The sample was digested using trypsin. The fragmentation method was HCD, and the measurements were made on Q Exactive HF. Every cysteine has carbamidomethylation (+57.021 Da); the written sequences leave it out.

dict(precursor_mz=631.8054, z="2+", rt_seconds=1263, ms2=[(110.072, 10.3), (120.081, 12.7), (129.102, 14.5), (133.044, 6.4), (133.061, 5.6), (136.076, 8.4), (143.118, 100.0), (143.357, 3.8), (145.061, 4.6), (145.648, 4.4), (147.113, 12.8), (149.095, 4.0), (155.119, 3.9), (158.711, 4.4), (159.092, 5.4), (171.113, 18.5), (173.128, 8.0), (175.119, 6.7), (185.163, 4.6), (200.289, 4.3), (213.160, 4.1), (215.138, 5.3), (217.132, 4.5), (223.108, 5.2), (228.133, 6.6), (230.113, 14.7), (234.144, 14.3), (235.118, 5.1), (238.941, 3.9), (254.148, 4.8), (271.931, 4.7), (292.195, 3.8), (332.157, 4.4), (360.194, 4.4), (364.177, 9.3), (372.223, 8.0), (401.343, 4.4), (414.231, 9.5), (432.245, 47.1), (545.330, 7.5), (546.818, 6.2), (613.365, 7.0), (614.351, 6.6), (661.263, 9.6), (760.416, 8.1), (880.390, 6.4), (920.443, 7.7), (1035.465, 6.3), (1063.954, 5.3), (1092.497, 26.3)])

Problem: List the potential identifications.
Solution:
1) GIGDCTNLPTSK, probability 99%

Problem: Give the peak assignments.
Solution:
m/z 129.102: y1-H2O
m/z 133.044: imm(C(cam))
m/z 143.118: a2
m/z 147.113: y1
m/z 171.113: b2
m/z 228.133: b3
m/z 234.144: y2
m/z 414.231: y4-H2O
m/z 432.245: y4
m/z 545.330: y5
m/z 760.416: y7
m/z 920.443: y8
m/z 1035.465: y9
m/z 1092.497: y10

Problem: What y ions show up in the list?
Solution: y1, y2, y4, y5, y7, y8, y9 and y10.

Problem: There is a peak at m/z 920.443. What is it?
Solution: m/z 920.443 is assigned as y8, that is, the last 8 residues (CTNLPTSK), charge 1+.

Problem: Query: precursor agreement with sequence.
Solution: The error is -0.8 ppm relative to the theoretical m/z of 631.8059.

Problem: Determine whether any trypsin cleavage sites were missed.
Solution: None were missed.